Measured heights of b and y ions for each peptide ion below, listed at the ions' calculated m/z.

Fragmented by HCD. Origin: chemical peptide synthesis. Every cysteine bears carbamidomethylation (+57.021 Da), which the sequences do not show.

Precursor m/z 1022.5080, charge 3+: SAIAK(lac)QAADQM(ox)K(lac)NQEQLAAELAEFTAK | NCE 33
147.113|0.14 (y1)
159.076|0.06 (b2)
218.150|0.16 (y2)
272.160|0.39 (b3)
319.198|0.17 (y3)
343.198|0.26 (b4)
466.266|0.32 (y4)
543.314|0.16 (b5)
595.309|0.14 (y5)
666.346|0.28 (y6)
671.372|0.07 (b6)
742.409|0.14 (b7)
779.430|0.29 (y7)
908.472|0.28 (y8)
979.509|1.00 (y9)
1050.547|0.54 (y10)
1163.631|0.29 (y11)
1200.589|0.09 (b21^2)
1203.567|0.07 (b11)
1291.689|0.15 (y12)
1420.732|0.11 (y13)
1548.790|0.09 (y14)

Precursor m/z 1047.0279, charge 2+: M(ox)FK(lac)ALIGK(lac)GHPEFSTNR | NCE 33
175.119|0.14 (y1)
289.162|0.05 (y2)
295.111|0.06 (b2)
390.210|0.05 (y3)
477.242|0.08 (y4)
495.227|0.51 (b3)
566.264|0.29 (b4)
624.310|0.20 (y5)
651.315|0.06 (y11^2)
679.348|0.16 (b5)
707.857|0.05 (y12^2)
753.353|0.03 (y6)
764.399|0.04 (y13^2)
792.432|0.03 (b6)
799.918|0.06 (y14^2)
850.405|0.87 (y7)
899.976|0.07 (y15^2)
987.464|0.15 (y8)
1044.486|0.46 (y9)
1243.650|0.03 (b10)
1244.602|0.13 (y10)
1301.623|1.00 (y11)
1414.707|0.39 (y12)
1527.791|0.26 (y13)
1598.828|0.24 (y14)

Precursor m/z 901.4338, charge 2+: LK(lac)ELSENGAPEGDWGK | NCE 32
147.113|0.23 (y1)
204.134|0.16 (y2)
314.207|0.73 (b2)
390.214|0.52 (y3)
443.250|0.56 (b3)
505.241|0.01 (y4)
556.334|0.26 (b4)
562.262|0.21 (y5)
620.806|0.02 (b11^2)
680.312|0.02 (y13^2)
691.305|0.10 (y6)
772.409|0.10 (b6)
788.357|1.00 (y7)
859.394|0.18 (y8)
886.452|0.04 (b7)
916.416|0.25 (y9)
943.473|0.01 (b8)
1030.459|0.12 (y10)
1159.501|0.31 (y11)
1246.533|0.34 (y12)
1359.618|0.12 (y13)
1488.660|0.19 (y14)
1688.776|0.01 (y15)

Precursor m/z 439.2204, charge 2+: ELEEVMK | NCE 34
147.113|1.00 (y1)
243.134|0.08 (b2)
278.153|0.83 (y2)
372.177|0.04 (b3)
377.222|0.32 (y3)
506.264|0.27 (y4)
600.288|0.04 (b5)
635.307|0.41 (y5)
748.391|0.03 (y6)

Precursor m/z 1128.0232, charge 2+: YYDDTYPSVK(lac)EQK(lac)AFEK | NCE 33
147.113|0.08 (y1)
276.155|0.07 (y2)
327.134|0.26 (b2)
423.224|0.09 (y3)
442.161|0.13 (b3)
494.261|0.18 (y4)
557.188|0.10 (b4)
658.235|0.14 (b5)
694.377|0.19 (y5)
717.877|0.06 (y11^2)
821.299|0.04 (b6)
822.436|0.17 (y6)
951.478|0.15 (y7)
1151.594|0.27 (y8)
1250.663|0.09 (y9)
1337.695|0.14 (y10)
1434.747|1.00 (y11)
1597.811|0.09 (y12)

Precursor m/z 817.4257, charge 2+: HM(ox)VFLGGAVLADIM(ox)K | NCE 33
147.113|0.23 (y1)
285.102|1.00 (b2)
294.148|0.61 (y2)
384.170|0.32 (b3)
407.232|0.26 (y3)
415.205|0.08 (b8^2)
464.739|0.14 (b9^2)
521.281|0.11 (b10^2)
522.259|0.20 (y4)
531.238|0.27 (b4)
556.800|0.03 (b11^2)
593.296|0.28 (y5)
644.323|0.17 (b5)
701.344|0.05 (b6)
706.380|0.17 (y6)
758.365|0.09 (b7)
805.449|0.07 (y7)
829.403|0.35 (b8)
876.486|0.04 (y8)
928.471|0.37 (b9)
933.507|0.10 (y9)
990.529|0.36 (y10)
1041.555|0.13 (b10)
1103.613|0.23 (y11)
1112.592|0.10 (b11)
1227.619|0.35 (b12)
1250.681|0.25 (y12)
1340.703|0.14 (b13)
1349.750|0.28 (y13)
1496.785|0.03 (y14)

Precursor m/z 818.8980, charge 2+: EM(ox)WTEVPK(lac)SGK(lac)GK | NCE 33
147.113|0.31 (y1)
204.134|0.09 (y2)
277.085|0.17 (b2)
461.272|0.11 (y4)
548.304|0.21 (y5)
748.420|0.09 (y6)
845.473|1.00 (y7)
944.541|0.19 (y8)
1073.584|0.10 (y9)
1174.631|0.18 (y10)
1360.711|0.13 (y11)

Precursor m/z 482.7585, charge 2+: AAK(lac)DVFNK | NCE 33
143.081|0.35 (b2)
147.113|0.29 (y1)
254.150|0.01 (y4^2)
261.156|0.61 (y2)
343.198|0.36 (b3)
408.224|0.61 (y3)
411.721|0.21 (y6^2)
447.240|0.12 (y7^2)
458.225|0.16 (b4)
507.293|0.38 (y4)
557.293|0.06 (b5)
622.320|1.00 (y5)
704.361|0.01 (b6)
822.436|0.72 (y6)
893.473|0.19 (y7)

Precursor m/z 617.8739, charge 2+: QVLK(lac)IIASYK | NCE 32
147.113|0.92 (y1)
228.134|0.80 (b2)
310.176|0.26 (y2)
341.218|0.11 (b3)
397.208|0.65 (y3)
468.245|0.55 (y4)
504.310|0.16 (y8^2)
541.334|0.15 (b4)
581.329|0.78 (y5)
654.419|0.13 (b5)
694.413|1.00 (y6)
894.529|0.40 (y7)
1007.614|0.80 (y8)

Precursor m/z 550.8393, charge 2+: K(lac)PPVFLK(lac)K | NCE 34
147.113|0.18 (y1)
298.176|0.18 (b2)
347.229|0.25 (y2)
395.229|0.04 (b3)
402.255|0.24 (y6^2)
450.781|0.87 (y7^2)
460.313|0.11 (y3)
494.297|0.04 (b4)
607.381|0.29 (y4)
641.366|0.02 (b5)
706.450|0.13 (y5)
754.450|0.13 (b6)
803.503|1.00 (y6)
900.555|0.40 (y7)
954.566|0.02 (b7)

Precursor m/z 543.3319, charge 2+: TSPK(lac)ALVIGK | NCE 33
147.113|0.18 (y1)
189.087|0.18 (b2)
204.134|0.23 (y2)
317.218|0.12 (y3)
416.287|0.05 (y4)
449.292|1.00 (y8^2)
492.808|0.05 (y9^2)
529.371|0.04 (y5)
557.293|0.01 (b5)
600.408|0.17 (y6)
670.377|0.02 (b6)
800.524|0.11 (y7)
897.577|0.35 (y8)